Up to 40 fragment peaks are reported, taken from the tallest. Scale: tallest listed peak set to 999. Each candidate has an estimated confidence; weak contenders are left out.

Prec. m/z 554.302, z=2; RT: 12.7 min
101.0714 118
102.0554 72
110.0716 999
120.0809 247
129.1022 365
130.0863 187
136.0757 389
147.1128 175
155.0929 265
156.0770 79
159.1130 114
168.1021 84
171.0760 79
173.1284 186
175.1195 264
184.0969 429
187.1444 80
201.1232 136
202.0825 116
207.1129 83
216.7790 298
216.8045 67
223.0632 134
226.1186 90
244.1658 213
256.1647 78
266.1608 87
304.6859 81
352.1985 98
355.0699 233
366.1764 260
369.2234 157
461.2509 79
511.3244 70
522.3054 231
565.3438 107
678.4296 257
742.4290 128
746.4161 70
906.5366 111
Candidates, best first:
1. HK(succ)IM(ox)LPPR | highly likely
Elemental formula: C49H82N14O13S
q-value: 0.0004
Protein: V-type proton ATPase catalytic subunit A (Atp6v1a, P50516)
Protein positions: 164-171
Taxon: Mus musculus
Fragment assignments: [(175.12, "y(1)"), (369.22, "y(3)"), (742.43, "y(6)"), (366.18, "b(2)"), (352.20, "y(3)-NH3"), (565.34, "y(5)-CH4SO"), (678.43, "y(6)-CH4SO"), (906.54, "y(7)-CH4SO"), (461.25, "b(3)-H2O"), (522.31, "p-CH4SO^2"), (110.07, "H immonium")]

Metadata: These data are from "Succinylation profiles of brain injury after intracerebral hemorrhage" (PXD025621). Sample origin: Mus musculus. The protease used was trypsin. Instrument used: Q Exactive HF. Fragmentation used: HCD.